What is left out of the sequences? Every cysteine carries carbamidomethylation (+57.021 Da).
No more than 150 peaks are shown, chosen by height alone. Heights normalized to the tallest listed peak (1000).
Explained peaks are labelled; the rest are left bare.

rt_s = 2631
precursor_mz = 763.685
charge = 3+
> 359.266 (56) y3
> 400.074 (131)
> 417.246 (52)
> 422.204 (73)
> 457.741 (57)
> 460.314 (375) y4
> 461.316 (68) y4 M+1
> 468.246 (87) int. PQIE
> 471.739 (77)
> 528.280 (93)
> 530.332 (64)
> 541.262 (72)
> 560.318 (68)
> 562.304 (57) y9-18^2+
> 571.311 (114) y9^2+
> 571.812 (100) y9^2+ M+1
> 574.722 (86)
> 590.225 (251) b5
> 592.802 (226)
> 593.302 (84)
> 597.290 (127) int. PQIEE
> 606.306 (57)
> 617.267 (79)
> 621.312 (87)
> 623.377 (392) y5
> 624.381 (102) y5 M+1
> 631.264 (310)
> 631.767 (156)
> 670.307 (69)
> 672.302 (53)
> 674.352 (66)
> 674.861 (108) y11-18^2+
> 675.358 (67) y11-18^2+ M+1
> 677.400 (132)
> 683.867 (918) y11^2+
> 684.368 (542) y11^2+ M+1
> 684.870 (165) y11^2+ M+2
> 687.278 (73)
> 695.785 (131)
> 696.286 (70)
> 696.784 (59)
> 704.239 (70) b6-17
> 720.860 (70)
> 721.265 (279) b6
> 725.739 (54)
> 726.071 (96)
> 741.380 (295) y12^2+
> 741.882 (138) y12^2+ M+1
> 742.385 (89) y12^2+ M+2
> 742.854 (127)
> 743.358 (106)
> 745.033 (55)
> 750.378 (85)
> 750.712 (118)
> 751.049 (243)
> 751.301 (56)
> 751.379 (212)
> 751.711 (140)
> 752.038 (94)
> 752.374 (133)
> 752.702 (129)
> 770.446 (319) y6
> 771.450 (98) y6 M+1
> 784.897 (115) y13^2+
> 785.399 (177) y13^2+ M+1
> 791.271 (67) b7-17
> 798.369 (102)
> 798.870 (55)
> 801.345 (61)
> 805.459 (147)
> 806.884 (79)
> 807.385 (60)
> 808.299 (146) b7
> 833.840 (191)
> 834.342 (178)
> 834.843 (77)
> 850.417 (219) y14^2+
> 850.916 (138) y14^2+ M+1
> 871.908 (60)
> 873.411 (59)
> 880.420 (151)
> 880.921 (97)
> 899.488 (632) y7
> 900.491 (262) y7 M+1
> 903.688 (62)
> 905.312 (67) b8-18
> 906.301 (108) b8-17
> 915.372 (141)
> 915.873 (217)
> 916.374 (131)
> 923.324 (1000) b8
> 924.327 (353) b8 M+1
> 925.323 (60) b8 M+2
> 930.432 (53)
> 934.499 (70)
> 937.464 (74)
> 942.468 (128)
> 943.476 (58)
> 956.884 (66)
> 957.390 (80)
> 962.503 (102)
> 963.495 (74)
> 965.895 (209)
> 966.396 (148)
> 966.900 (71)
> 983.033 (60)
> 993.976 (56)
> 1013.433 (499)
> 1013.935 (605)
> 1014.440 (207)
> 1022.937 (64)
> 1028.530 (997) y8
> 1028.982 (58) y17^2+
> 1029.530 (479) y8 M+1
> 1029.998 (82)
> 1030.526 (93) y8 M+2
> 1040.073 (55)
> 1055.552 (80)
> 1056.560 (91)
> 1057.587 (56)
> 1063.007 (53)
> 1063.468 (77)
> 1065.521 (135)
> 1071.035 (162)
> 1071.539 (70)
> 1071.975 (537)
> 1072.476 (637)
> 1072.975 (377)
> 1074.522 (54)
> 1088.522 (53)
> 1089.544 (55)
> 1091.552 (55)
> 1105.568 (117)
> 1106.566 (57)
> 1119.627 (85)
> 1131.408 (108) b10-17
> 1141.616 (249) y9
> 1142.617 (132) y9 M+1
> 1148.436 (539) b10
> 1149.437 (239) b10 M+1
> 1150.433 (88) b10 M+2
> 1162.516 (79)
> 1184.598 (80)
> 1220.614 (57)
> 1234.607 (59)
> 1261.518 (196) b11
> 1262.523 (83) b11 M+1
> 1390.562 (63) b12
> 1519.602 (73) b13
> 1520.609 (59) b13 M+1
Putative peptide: TMNNEMSDPQIEEFYTIVK, probability 99%
Monoisotopic mass: 2288.0341 Da | Intensity explained: 50% | Backbone bonds with an ion: 12 of 18 | Protein's organism: Staphylococcus aureus | Observed mass: 2288.033 Da

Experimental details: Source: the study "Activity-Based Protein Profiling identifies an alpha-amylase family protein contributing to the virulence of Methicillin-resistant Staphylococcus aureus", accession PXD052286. This sample is of Staphylococcus aureus origin. Sample details: strain: USA300 JE2; material: cells; medium: tryptic soy agar with 100 mM MgCl2; time: 24 h growth; extract: streptavidin enrichment of probe-labelled proteins. The proteins were cleaved with trypsin. Acquired on LTQ Orbitrap with CID.